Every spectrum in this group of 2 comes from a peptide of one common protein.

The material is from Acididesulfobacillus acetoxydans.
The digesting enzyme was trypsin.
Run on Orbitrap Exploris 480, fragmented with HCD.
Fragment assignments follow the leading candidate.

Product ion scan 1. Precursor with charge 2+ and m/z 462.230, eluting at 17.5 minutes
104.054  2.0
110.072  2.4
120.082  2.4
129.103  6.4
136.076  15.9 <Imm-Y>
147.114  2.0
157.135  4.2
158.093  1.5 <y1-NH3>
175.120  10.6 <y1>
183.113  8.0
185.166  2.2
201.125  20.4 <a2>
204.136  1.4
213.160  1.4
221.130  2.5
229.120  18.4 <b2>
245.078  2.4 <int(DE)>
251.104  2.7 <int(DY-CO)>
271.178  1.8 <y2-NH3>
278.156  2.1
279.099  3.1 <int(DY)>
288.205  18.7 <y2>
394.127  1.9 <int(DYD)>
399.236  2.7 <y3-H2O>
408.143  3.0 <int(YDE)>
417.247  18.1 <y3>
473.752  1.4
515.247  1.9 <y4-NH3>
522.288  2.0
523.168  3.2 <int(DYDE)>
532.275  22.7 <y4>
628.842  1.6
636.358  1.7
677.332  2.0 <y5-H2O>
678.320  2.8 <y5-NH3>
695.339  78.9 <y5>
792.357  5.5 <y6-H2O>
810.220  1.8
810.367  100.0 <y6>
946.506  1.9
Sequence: IDYDEIR
Posterior probability: 0.99

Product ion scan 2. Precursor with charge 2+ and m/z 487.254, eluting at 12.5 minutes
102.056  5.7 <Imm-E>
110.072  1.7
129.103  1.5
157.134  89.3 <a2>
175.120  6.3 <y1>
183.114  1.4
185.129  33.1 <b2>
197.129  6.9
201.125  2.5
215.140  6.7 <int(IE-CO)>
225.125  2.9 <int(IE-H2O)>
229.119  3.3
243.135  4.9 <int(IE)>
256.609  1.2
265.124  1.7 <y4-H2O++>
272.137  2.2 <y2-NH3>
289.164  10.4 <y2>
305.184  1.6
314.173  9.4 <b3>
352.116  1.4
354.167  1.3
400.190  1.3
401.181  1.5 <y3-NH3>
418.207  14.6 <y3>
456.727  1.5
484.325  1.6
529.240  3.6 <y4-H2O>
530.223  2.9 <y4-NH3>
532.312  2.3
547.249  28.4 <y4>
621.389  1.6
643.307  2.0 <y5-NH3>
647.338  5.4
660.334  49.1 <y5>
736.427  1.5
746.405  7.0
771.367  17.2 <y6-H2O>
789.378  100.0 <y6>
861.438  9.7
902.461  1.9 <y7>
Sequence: AIELEENR
Posterior probability: 0.99

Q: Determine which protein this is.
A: Serine hydroxymethyltransferase (glyA, A0A8S0W6D0).

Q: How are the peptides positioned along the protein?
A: AIELEENR (18-25), IDYDEIR (154-160).

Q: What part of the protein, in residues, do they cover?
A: 4% coverage, from 15 of 418 residues.